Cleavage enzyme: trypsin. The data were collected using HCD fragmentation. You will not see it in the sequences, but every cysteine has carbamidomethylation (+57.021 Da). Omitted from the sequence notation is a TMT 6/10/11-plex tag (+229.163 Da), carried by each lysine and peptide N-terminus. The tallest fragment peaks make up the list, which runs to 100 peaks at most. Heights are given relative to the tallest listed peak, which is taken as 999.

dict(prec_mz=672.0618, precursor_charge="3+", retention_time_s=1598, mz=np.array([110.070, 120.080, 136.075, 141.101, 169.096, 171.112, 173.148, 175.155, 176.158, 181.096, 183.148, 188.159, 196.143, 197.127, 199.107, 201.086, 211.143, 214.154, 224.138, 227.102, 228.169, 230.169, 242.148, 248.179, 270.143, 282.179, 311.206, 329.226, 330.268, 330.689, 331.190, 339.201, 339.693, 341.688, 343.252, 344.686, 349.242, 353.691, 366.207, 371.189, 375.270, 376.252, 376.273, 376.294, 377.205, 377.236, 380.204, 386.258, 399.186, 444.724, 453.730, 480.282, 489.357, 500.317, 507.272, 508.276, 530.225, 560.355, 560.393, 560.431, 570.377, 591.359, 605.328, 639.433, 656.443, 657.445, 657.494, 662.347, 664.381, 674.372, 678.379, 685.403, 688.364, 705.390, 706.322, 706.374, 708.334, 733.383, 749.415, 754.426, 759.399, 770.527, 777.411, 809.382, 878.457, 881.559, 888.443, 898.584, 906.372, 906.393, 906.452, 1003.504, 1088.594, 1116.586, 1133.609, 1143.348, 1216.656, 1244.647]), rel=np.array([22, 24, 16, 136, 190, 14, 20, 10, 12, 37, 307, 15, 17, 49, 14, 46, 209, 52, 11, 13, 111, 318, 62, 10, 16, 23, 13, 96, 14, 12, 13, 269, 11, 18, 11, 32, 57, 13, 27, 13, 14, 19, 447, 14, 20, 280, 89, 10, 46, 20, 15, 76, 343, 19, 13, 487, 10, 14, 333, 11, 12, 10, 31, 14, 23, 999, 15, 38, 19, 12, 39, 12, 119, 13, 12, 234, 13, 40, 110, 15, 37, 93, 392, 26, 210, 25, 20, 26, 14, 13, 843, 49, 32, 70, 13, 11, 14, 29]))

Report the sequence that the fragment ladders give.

Taking the precursor at m/z 672.0618 with its charge of 3+, we get a neutral mass of 2013.164 Da.

y ladder, starting at 19.018 for water plus a proton, read from the C-terminus:
y1 376.273: +357.255 = K(+229.16)
y2 489.357: +113.084 = L/I
y3 560.393: +71.036 = A
y4 657.445: +97.052 = P
y5 770.527: +113.082 = L/I
y6 898.584: +128.057 = Q
Subtracting the last y ion from MH+: 1115.59 = a gap of unknown composition

b series from the N-terminal end, starting value H+ (1.007):
b1 377.236: +376.229 = F with the terminal +229.16
b2 508.276: +131.040 = M
b3 605.328: +97.052 = P
b4 706.374: +101.046 = T
b5 777.411: +71.037 = A
b6 906.452: +129.041 = E
b7 1003.504: +97.052 = P
b8 1116.586: +113.082 = L/I
b9 1244.647: +128.061 = Q

It matches FMPTAEPLQLPAIK, which is 2013.174 Da by calculation. The ladders do not distinguish L from I.

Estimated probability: 99%
Annotated peaks: 657.445 y4+ | 906.452 b6+ | 508.276 b2+ | 376.273 y1+ | 777.411 b5+ | 489.357 y2+ | 560.393 y3+ | 230.169 cleaved tag | 183.148 internal PL-CO | 377.236 b1+ | 339.201 internal PLQ | 706.374 b4+ | 878.457 a6+ | 211.143 internal PL | 169.096 internal PA | 141.101 internal PA-CO | 688.364 b4-H2O+ | 749.415 a5+ | 329.226 y4++ | 770.527 y5+ | 480.282 a2+ | 1116.586 b8+ | 242.148 internal LQ | 349.242 a1+ | 214.154 internal LQ-CO | 1003.504 b7+ | 201.086 internal AE | 399.186 internal PTAE | 678.379 a4+ | 759.399 b5-H2O+ | 181.096 internal PT-H2O | 1088.594 a8+ | 605.328 b3+ | 1244.647 b9+ | 898.584 y6+ | 881.559 y6-NH3+ | 120.080 imm(F) | 282.179 internal LPA | 888.443 b6-H2O+ | 270.143 internal PTA | 199.107 internal PT | 1216.656 a9+ | 639.433 y4-H2O+ | 171.112 internal PT-CO | 227.102 internal EP